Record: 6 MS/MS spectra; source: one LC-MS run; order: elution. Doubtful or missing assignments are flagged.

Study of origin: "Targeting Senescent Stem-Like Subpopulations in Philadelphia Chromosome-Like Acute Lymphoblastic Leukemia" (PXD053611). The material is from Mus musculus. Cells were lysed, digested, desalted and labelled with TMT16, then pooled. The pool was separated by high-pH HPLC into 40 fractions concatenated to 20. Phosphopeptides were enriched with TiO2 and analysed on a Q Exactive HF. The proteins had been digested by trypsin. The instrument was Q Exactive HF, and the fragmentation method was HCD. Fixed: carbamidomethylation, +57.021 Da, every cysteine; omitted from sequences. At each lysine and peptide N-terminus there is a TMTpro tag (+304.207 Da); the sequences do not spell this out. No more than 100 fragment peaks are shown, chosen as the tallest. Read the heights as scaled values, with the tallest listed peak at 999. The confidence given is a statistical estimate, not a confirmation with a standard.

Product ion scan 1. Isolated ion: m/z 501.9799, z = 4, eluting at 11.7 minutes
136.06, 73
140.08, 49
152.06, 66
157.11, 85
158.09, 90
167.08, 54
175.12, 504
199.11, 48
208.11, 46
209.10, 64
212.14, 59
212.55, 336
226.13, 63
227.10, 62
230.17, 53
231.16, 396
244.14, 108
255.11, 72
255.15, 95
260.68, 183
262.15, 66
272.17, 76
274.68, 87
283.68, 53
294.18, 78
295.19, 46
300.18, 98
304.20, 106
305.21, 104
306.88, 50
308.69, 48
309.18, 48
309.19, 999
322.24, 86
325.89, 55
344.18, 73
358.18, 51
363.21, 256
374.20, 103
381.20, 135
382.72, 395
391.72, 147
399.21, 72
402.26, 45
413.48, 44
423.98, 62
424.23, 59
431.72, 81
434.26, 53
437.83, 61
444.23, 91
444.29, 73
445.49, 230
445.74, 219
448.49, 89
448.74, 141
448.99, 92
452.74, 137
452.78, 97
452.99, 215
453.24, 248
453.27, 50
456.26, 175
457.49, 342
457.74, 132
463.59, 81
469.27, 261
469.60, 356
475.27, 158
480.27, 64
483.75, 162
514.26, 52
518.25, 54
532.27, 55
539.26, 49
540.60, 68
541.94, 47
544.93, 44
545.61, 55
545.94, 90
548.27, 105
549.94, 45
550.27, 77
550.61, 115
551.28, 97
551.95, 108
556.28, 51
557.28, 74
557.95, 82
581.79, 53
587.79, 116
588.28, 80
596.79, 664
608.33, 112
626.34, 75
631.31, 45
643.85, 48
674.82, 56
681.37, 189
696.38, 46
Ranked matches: {"RSS(ph)PES(ph)DRQVHSR": 0.60, "RSS(ph)PESDRQVHS(ph)R": 0.35}
Same sequence; the site is what is uncertain.
Peak identities (top candidate):
- b(3)-H3PO4++, 309.19
- y(10)-H3PO4++, 596.79
- y(1), 175.12
- b(1)++, 231.16
- y(6)-H2O++, 382.72
- y(8)-H3PO4++, 483.75
- y(6)++, 391.72
- y(3)-H2O, 381.20
- y(5)-H2O, 608.33
- y(2)-H2O, 244.14
- y(9)-H3PO4++, 548.27
- tag ion, 305.21
- y(1)-NH3, 158.09
- b(2)++, 274.68
- y(1)-H2O, 157.11
- y(5), 626.34
- y(3), 399.21
- y(2), 262.15
- y(4)-H2O, 480.27
- b(3)++, 358.18

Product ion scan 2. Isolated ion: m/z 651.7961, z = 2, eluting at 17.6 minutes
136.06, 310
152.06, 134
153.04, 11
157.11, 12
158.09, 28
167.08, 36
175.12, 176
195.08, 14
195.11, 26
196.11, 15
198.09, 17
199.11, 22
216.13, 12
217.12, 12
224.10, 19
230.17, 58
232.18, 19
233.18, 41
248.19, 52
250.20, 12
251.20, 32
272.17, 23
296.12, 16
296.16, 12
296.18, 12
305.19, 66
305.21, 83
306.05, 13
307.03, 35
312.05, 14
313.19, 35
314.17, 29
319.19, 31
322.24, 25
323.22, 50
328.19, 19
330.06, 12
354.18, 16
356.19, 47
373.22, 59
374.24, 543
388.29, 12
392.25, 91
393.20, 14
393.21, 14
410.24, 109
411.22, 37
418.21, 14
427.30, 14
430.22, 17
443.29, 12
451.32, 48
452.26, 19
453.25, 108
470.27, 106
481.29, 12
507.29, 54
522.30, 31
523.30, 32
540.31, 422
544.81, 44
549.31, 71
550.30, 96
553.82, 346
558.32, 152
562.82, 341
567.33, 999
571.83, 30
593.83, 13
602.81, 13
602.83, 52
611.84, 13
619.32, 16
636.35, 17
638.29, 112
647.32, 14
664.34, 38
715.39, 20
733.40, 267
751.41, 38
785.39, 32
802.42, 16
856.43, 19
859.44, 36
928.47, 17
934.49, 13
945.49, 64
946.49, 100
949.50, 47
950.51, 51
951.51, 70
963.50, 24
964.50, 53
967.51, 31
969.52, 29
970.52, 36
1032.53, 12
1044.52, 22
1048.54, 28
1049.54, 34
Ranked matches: {"SCS(ph)NPTPR": 0.55, "S(ph)CSNPTPR": 0.20, "something else": 0.25}
Same sequence; the site is what is uncertain.
Peak identities (top candidate):
- y(1), 175.12
- y(4)-NH3, 453.25
- y(4), 470.27
- b(1), 392.25
- tag ion, 305.21
- y(3), 373.22
- y(3)-NH3, 356.19
- y(1)-NH3, 158.09
- y(2), 272.17
- y(4)-H2O, 452.26
- parent-H3PO4++, 602.81
- y(1)-H2O, 157.11

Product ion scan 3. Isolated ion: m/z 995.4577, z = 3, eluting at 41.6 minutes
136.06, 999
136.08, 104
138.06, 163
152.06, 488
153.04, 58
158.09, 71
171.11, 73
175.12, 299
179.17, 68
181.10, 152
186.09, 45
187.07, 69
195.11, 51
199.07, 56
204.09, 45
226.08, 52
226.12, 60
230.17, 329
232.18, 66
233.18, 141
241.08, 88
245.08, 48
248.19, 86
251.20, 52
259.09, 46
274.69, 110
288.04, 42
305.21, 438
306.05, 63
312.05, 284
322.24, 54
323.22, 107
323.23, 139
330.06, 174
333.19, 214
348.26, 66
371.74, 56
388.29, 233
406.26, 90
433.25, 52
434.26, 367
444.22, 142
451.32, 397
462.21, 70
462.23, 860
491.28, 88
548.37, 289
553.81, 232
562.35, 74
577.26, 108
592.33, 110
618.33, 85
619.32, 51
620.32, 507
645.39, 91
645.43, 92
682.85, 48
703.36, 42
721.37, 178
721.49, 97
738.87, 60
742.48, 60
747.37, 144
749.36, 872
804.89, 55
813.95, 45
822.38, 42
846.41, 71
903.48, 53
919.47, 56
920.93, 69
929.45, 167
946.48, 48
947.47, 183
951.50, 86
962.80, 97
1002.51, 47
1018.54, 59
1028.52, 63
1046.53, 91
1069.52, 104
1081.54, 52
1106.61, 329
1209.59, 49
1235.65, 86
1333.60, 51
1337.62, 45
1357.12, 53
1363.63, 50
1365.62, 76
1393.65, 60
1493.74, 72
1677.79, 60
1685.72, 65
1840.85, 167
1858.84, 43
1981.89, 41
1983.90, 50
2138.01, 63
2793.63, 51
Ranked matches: {"EGEEPTVYS(ph)DDEEPKDETAR": 0.95}
Calculated monoisotopic mass: 2983.3469 Da
Bond coverage: 11 of 19
Peak identities:
- b(4), 749.36
- b(3), 620.32
- tag ion, 305.21
- b(1), 434.26
- y(1), 175.12
- b(6), 947.47
- a(4), 721.37
- b(6)-H2O, 929.45
- y(13)-H3PO4, 1840.85
- y(10)++, 747.37
- a(3), 592.33
- Y immonium, 136.08
- y(16)-H3PO4++, 1069.52
- parent-H3PO4+++, 962.80
- b(7), 1046.53
- internal PKD, 645.39
- a(1), 406.26
- b(2), 491.28
- y(10), 1493.74
- y(1)-NH3, 158.09
- b(5), 846.41
- y(13)-H3PO4++, 920.93
- y(16)-H3PO4, 2138.01
- b(7)-H2O, 1028.52
- b(10)-H3PO4, 1393.65
- y(12)-H3PO4, 1677.79
- a(7), 1018.54
- a(6), 919.47
- y(11)++, 804.89
- b(8), 1209.59

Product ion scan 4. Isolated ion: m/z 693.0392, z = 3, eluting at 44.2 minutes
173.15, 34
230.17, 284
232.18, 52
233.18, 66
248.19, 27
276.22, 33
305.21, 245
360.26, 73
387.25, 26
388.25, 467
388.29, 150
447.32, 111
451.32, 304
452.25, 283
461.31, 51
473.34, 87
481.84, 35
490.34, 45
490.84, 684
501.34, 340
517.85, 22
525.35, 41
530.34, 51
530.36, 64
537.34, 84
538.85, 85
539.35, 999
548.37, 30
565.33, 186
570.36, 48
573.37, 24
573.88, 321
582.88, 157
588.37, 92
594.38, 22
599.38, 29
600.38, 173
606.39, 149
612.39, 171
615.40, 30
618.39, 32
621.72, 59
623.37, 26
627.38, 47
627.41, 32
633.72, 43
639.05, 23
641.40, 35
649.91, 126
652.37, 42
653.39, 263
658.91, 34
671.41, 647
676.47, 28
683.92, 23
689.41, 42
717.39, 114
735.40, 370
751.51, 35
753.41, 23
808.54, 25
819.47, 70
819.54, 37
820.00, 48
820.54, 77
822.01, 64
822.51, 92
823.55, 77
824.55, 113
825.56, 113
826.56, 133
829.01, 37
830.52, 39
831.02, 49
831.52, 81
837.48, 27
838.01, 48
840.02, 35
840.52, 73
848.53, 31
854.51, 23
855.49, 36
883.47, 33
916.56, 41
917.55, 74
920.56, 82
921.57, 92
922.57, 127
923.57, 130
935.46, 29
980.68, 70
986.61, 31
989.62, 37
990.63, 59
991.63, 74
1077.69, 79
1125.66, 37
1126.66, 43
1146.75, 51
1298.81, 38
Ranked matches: {"M(ox)IST(ph)PS(ph)PKK": 0.98}
Calculated monoisotopic mass: 2076.0913 Da
Bond coverage: 5 of 8
Peak identities:
- y(3)++, 490.84
- b(4)-H3PO4, 735.40
- b(2)-CH4SO, 501.34
- y(5)-H3PO4++, 573.88
- y(1), 451.32
- b(1), 452.25
- tag ion, 305.21
- b(2), 565.33
- b(3)-CH4SO, 588.37
- a(2), 537.34
- y(3), 980.68
- y(5)-H3PO4, 1146.75
- b(3), 652.37
- y(4)-H3PO4++, 525.35

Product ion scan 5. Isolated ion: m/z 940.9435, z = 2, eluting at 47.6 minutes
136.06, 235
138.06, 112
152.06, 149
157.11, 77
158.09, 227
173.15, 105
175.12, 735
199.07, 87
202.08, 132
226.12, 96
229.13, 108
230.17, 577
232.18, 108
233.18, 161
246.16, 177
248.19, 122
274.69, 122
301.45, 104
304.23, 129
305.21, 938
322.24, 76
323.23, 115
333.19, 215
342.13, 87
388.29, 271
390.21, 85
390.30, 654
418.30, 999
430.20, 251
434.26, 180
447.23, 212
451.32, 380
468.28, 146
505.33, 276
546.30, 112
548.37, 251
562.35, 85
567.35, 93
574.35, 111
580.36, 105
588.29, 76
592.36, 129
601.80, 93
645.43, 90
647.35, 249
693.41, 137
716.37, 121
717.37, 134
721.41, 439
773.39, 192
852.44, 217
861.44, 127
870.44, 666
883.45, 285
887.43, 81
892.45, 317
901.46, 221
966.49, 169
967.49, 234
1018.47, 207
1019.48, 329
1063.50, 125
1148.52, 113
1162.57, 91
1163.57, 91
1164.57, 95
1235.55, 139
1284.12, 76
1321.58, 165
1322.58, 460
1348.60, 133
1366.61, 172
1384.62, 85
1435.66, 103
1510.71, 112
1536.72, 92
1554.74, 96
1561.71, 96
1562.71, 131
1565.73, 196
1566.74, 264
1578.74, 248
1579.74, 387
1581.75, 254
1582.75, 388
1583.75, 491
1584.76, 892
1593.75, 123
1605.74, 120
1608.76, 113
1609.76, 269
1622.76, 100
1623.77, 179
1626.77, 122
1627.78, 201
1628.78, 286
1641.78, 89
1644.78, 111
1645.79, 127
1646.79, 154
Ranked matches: {"LSSEMNTS(ph)TVNSAR": 0.90}
Calculated monoisotopic mass: 1879.8671 Da
Bond coverage: 12 of 13
Peak identities:
- b(1), 418.30
- tag ion, 305.21
- y(1), 175.12
- a(1), 390.30
- b(4), 721.41
- b(2), 505.33
- y(4)-NH3, 430.20
- y(6), 647.35
- y(1)-NH3, 158.09
- b(5), 852.44
- y(3), 333.19
- y(4), 447.23
- y(2), 246.16
- b(6), 966.49
- a(4), 693.41
- b(3), 592.36
- y(7)-H3PO4, 716.37
- y(5), 546.30
- b(3)-H2O, 574.35
- y(2)-NH3, 229.13
- y(1)-H2O, 157.11

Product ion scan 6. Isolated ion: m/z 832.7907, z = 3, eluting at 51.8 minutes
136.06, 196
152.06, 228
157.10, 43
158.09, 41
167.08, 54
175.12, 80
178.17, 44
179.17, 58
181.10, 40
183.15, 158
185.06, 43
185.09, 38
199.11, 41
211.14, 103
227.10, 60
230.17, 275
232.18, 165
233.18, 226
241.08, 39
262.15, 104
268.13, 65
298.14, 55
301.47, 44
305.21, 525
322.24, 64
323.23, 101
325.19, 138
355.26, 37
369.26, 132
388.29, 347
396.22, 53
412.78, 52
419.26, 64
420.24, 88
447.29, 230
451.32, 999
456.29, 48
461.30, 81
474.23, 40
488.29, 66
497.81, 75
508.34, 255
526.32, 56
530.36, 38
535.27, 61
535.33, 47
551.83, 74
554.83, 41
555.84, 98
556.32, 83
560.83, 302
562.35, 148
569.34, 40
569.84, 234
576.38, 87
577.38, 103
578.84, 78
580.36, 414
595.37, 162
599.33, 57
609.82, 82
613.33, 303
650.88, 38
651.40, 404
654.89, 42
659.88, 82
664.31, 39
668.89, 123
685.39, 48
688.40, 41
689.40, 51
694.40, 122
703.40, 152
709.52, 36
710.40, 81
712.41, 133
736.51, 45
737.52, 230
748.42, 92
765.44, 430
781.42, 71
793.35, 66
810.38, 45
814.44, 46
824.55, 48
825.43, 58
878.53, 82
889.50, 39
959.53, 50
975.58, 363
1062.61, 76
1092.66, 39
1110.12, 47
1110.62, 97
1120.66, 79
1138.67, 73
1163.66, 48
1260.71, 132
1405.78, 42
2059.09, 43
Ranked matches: {"KSS(ph)TGSPTSPINAEK": 0.70, "KSST(ph)GSPTSPINAEK": 0.20, "KSSTGS(ph)PTSPINAEK": 0.05}
Same sequence; the site is what is uncertain.
Peak identities (top candidate):
- y(1), 451.32
- tag ion, 305.21
- y(4), 765.44
- y(2), 580.36
- y(3), 651.40
- y(6), 975.58
- b(6)-H3PO4++, 569.84
- b(3)-H3PO4++, 447.29
- b(1), 737.52
- internal PI-CO, 183.15
- y(2)-H2O, 562.35
- internal PIN, 325.19
- b(9)-H3PO4++, 712.41
- y(9), 1260.71
- b(1)++, 369.26
- b(8)-H3PO4++, 668.89
- internal PI, 211.14
- y(4)-NH3, 748.42
- y(5), 878.53
- b(6)-H2O++, 609.82
- y(7), 1062.61
- b(4)-H3PO4++, 497.81
- b(6)-H3PO4, 1138.67
- y(6)++, 488.29
- b(5)-H3PO4++, 526.32
- internal SP-H2O, 167.08
- internal PINA, 396.22
- b(2)++, 412.78
- y(8), 1163.66
- b(2), 824.55
- internal SP-CO, 157.10
- internal PT, 199.11
- internal PT-H2O, 181.10
- internal SP, 185.09
- a(1), 709.52